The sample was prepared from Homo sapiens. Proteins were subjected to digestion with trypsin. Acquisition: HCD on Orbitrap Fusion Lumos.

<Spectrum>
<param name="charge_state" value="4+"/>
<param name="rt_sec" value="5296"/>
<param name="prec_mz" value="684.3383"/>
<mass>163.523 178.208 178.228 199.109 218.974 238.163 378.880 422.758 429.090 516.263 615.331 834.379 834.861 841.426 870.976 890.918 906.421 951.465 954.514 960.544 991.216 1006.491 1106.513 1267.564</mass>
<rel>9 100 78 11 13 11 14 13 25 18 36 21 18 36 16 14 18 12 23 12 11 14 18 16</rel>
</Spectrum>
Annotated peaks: 906.421 y6, 1106.513 y8, 834.379 y13²⁺, 890.918 y14²⁺, 516.263 b4, 615.331 b5, 841.426 b7, 954.514 b8
Best hit: RIDMVPELLSSNLC(+57.02)SLK(+114.04)C(+57.02)DVDR [strong]
Mods: carbamidomethylation on C14, a diglycine remnant of ubiquitin on K17 and carbamidomethylation on C18 | Monoisotopic mass: 2733.3248 Da | Species: Homo sapiens